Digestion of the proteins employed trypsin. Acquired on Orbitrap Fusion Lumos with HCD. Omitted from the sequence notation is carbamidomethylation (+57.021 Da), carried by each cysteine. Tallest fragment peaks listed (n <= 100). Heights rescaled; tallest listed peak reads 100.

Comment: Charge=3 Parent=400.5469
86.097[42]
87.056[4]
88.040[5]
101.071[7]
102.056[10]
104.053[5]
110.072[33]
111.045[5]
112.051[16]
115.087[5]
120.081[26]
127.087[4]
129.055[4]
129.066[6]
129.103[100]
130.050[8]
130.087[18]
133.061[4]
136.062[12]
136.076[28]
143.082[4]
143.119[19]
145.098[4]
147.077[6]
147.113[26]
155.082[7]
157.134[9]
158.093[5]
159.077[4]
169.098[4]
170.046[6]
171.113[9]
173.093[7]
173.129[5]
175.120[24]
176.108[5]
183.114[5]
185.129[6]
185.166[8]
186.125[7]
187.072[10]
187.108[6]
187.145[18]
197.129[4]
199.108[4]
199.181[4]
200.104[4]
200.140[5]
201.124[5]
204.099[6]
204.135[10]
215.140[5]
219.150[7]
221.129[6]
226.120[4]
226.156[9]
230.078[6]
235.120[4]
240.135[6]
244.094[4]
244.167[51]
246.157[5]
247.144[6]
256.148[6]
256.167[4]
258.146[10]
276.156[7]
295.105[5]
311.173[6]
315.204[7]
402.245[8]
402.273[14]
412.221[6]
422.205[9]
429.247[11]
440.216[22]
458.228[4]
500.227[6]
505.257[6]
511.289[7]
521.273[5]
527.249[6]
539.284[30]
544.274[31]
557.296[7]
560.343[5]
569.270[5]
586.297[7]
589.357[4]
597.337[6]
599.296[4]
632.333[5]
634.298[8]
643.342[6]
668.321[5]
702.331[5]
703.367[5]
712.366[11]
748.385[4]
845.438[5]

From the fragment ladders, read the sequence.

Taking the precursor at m/z 400.5469 with its charge of 3+, we get a neutral mass of 1198.619 Da.

Beginning at water plus a proton (19.018), read the y ions from the C-terminus:
y1 147.113: +128.095 = K
y2 244.167: +97.054 = P
y3 315.204: +71.037 = A
y4 429.247: +114.043 = N
y5 544.274: +115.027 = D
y6 643.342: +99.068 = V
Step from the last y ion to MH+: 556.28 = an unread stretch

Stepping through the b ions from the N-terminus, beginning from a proton (1.007):
b(n) 458.228: +457.221 = an unread stretch
b(n) 557.296: +99.068 = V

Reading, N- to C-terminus: [457.221 Da]VVDNAPK (unresolved stretches are given as masses).

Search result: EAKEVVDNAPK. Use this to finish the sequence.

457.221 Da is EAKE, whose residues add up to 457.217.
The whole peptide comes to 1198.619 Da, against 1198.619 measured.

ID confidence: 98%
Peak assignments: 87.056: Imm-N, 88.040: Imm-D, 102.056: a1, 129.103: y1-H2O, 130.087: y1-NH3, 147.113: y1, 173.093: a2, 226.156: y2-H2O, 244.167: y2, 311.173: b3-H2O, 315.204: y3, 412.221: y4-NH3, 429.247: y4, 440.216: b4-H2O, 458.228: b4, 527.249: y5-NH3, 539.284: b5-H2O, 544.274: y5, 557.296: b5, 643.342: y6